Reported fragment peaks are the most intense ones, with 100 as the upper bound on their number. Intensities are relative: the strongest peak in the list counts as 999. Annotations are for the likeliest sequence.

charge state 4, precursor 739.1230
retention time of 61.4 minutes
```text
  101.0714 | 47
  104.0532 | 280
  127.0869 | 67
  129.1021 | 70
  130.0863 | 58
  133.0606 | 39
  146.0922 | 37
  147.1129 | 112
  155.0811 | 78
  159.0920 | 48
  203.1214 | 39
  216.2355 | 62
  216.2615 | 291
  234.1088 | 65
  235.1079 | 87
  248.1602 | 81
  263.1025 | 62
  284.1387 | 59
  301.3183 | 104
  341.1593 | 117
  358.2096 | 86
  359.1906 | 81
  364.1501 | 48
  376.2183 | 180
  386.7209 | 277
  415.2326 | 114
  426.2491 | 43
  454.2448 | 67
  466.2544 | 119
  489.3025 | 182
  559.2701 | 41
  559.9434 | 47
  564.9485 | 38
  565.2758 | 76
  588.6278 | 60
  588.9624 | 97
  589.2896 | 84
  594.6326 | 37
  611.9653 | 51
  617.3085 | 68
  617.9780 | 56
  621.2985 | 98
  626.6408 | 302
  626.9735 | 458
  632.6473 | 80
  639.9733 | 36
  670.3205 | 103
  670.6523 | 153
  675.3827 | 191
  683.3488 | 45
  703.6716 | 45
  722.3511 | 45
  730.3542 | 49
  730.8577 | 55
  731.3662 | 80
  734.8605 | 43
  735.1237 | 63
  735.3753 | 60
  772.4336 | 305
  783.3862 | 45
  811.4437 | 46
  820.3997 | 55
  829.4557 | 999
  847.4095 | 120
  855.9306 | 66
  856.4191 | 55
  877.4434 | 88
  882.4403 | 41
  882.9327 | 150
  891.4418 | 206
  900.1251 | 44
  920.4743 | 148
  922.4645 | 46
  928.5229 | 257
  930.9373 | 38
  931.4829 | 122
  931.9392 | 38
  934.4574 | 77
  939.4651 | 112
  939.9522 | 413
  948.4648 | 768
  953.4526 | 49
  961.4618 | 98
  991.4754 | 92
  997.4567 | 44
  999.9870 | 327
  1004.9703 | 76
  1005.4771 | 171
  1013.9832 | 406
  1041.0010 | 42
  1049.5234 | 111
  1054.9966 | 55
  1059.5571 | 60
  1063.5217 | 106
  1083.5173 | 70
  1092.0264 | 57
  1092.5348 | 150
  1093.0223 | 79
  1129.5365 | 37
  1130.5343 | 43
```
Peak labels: imm. Q 101.0714 | imm. M 104.0532 | internal-GP-CO 127.0869 | y1-H2O 129.1021 | y1-NH3 130.0863 | y1 147.1129 | internal-GP 155.0811 | imm. W 159.0920 | y2 248.1602 | internal-PW 284.1387 | internal-GPW 341.1593 | y3-H2O 358.2096 | y3-NH3 359.1906 | y3 376.2183 | y6++ 386.7209 | y7++ 415.2326 | internal-GPWI 454.2448 | y4 489.3025 | b14+++ 565.2758 | b16+++ 626.9735 | y5 675.3827 | b12-H2O++ 730.8577 | p-NH3++++ 734.8605 | y6 772.4336 | b13++ 783.3862 | y7-H2O 811.4437 | y7 829.4557 | b14++ 847.4095 | b15++ 882.9327 | y8 928.5229 | b16-H2O++ 930.9373 | b16++ 939.9522
Suggested sequence: (pyro)-QQSNEHLRRQFASQANM(ox)VGPWIQTK (0.90)
PTMs: cyclisation to pyroglutamate on the N-terminus and oxidation on M17; Molecular formula: C127H197N41O39S; Precursor mass error: +7.3 ppm; Protein's organism: Mus musculus

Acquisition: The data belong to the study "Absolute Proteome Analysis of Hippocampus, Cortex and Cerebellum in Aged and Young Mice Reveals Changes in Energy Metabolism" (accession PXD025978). The sample was obtained from Mus musculus. Label-free total protein approach proteomics comparing young (1 month) and aged (22 month) mouse brains. Hippocampus, frontal cortex and cerebellum from five animals per age group were analysed to assess age-related changes in energy metabolism and neurotransmission proteins. Sample conditions: strain: C57BL/10J; extract: SDS lysate, MED FASP LysC and trypsin digest. Enzyme used for proteolysis: trypsin. Instrument = Q Exactive HF; fragmentation = HCD.